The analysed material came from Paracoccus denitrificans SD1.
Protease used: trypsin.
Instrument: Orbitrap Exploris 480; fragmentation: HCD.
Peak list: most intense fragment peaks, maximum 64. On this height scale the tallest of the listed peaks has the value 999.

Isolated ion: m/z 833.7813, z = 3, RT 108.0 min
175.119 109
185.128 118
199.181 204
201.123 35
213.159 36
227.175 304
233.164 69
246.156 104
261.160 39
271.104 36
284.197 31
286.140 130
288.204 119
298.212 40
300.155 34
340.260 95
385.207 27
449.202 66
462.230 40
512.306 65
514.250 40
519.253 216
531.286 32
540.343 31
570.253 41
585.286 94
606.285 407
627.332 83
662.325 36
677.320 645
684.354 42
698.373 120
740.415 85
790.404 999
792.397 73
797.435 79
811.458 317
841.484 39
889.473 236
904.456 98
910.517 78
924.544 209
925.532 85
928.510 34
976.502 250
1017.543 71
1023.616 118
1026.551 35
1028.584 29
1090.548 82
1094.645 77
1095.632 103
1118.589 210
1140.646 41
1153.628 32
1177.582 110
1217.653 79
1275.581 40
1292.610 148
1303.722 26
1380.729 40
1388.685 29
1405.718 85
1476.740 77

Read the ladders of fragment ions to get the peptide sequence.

The precursor, m/z 833.7813 with charge state 3+, has neutral mass 2498.322 Da.

y ladder from the C-terminus, baseline water + proton = 19.018:
y1 175.119: +156.101 = R
y2 246.156: +71.037 = A
y4 462.230: +216.074 = maybe C + L/I, or D + T, or E + S; order not shown
y5 519.253: +57.023 = G
y6 606.285: +87.032 = S
y7 677.320: +71.035 = A
y8 790.404: +113.084 = L/I
y9 889.473: +99.069 = V
y10 976.502: +87.029 = S
y11 1090.548: +114.046 = N
y12 1177.582: +87.034 = S
y13 1292.610: +115.028 = D
y15 1476.740: +184.130 = maybe A + L/I; order not shown
From the last y ion to the whole peptide (MH+): 1022.59 = an unassigned stretch

In the b series, reading runs from the N-terminus and begins at a proton (1.007):
b2 227.175: +226.168 = tentatively L/I + L/I
b3 340.260: +113.085 = L/I
b5 540.343: +200.083 = maybe A + E; order not shown
b7 740.415: +200.072 = maybe A + E, or C + P; order not shown
b8 811.458: +71.043 = A
b9 924.544: +113.086 = L/I
b10 1023.616: +99.072 = V
b11 1094.645: +71.029 = A

Across the two ladders, b 1094.645 to the complement of y 1292.610: 113.08 = L/I

These steps get as far as (226.168 Da)L(200.083 Da)(200.072 Da)ALVALDSNSVLASG(216.074 Da)AR, leaving the gaps open. Leu and Ile weigh the same, so both are written L.

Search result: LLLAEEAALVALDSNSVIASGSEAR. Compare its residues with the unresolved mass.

LL weighs 226.168, for the gap of 226.168.
AE weighs 200.080, for the gap of 200.083.
EA weighs 200.080, for the gap of 200.072.
SE weighs 216.075, for the gap of 216.074.
Its calculated mass is 2498.323 Da, and the precursor gives 2498.322.

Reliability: 99%
Ion assignments:
175.119 → y1
246.156 → y2
462.230 → y4
519.253 → y5
606.285 → y6
677.320 → y7
790.404 → y8
889.473 → y9
976.502 → y10
1090.548 → y11
1177.582 → y12
1292.610 → y13
1476.740 → y15
227.175 → b2
340.260 → b3
540.343 → b5
740.415 → b7
811.458 → b8
924.544 → b9
1023.616 → b10
1094.645 → b11
1275.581 → y13-NH3
199.181 → a2
185.128 → internal-LA
213.159 → internal-LV
284.197 → internal-ALV
298.212 → internal-LLA
300.155 → internal-ALD
385.207 → internal-EAAL
Probably co-isolated: DGLYVTLLEMGADIR (2+, m/z 833.43): b3 286.140, y2 288.204, b4 449.202, y5 531.286, y6 662.325, y8 904.456, y9 1017.543, y10 1118.589, y11 1217.653, y12 1380.729